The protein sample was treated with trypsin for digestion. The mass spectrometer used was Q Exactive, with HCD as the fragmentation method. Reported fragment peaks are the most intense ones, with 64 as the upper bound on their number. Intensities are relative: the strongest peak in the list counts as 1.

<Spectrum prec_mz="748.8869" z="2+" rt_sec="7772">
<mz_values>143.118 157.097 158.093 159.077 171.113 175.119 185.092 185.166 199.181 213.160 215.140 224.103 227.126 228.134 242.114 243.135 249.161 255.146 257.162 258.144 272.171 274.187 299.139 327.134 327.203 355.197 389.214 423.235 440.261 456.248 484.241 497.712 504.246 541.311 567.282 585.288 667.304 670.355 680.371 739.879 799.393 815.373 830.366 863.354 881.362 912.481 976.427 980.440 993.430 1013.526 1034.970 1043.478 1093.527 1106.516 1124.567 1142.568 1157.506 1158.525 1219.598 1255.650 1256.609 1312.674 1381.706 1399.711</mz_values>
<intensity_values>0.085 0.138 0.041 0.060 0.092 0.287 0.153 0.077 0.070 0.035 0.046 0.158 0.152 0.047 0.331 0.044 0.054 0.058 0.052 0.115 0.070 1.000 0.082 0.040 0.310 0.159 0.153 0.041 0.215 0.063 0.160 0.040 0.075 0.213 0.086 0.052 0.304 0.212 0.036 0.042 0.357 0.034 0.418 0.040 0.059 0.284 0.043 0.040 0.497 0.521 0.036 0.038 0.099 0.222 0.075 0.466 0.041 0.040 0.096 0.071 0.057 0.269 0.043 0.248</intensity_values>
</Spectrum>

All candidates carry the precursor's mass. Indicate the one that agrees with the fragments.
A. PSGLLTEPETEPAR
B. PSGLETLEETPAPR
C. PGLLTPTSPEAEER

B = PSGLETLEETPAPR.

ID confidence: 99%
Labelled peaks:
143.118 → internal-GL-CO
157.097 → a2
158.093 → y1-NH3
171.113 → internal-GL
175.119 → y1
185.092 → b2
215.140 → internal-TL
224.103 → b3-H2O
242.114 → b3
243.135 → internal-LE
255.146 → y2-NH3
258.144 → internal-SGL
272.171 → y2
327.203 → a4
355.197 → b4
423.235 → y4-NH3
440.261 → y4
456.248 → a5
484.241 → b5
541.311 → y5
567.282 → b6-H2O
585.288 → b6
670.355 → y6
739.879 → prec-H2O^2
799.393 → y7
912.481 → y8
1013.526 → y9
1124.567 → y10-H2O
1142.568 → y10
1255.650 → y11
1312.674 → y12
1381.706 → y13-H2O
1399.711 → y13